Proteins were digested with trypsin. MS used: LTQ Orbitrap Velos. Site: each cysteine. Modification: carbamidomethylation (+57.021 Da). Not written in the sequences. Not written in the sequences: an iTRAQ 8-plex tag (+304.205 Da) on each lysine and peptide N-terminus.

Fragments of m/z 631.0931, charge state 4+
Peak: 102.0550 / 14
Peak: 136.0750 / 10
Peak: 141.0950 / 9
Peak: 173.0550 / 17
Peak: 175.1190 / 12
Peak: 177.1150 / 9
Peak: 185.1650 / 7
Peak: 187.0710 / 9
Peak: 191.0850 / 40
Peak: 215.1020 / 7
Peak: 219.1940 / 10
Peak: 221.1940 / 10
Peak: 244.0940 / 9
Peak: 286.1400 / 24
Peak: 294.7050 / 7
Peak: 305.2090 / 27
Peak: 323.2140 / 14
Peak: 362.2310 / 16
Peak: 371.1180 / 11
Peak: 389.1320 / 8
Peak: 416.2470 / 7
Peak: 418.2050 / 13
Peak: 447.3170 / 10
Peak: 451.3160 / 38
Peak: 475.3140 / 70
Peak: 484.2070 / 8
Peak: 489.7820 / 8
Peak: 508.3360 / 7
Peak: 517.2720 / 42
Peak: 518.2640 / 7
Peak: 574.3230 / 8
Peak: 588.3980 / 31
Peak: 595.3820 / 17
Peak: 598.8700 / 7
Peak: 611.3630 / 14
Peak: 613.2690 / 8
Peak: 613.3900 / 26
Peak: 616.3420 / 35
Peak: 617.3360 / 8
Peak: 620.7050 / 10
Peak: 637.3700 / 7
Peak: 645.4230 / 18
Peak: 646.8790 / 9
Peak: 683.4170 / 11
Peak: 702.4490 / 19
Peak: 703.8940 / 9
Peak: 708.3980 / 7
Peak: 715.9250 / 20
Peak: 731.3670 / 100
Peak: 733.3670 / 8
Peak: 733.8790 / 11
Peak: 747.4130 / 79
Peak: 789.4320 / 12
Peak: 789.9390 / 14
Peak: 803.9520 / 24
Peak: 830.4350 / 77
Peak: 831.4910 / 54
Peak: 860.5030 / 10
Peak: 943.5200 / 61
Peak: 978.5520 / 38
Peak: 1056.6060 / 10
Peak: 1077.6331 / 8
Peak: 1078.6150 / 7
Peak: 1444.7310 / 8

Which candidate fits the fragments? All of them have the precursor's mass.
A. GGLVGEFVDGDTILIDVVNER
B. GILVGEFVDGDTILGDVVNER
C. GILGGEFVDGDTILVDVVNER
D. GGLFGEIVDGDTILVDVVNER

Option C. Count the b and y ions that match: 6 for A, 8 for B, 17 for C and 12 for D.

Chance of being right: 0.99
Assignments: 102.0550 (imm. E), 173.0550 (internal DG), 175.1190 (y1), 187.0710 (internal GE), 215.1020 (internal VD), 244.0940 (internal NE), 362.2310 (b1), 389.1320 (internal DGDT), 418.2050 (y3), 447.3170 (a2), 475.3140 (b2), 517.2720 (y4), 588.3980 (b3), 616.3420 (y5), 645.4230 (b4), 702.4490 (b5), 731.3670 (y6), 830.4350 (y7), 831.4910 (b6), 943.5200 (y8), 978.5520 (b7), 1056.6060 (y9), 1077.6331 (b8), 1444.7310 (y13)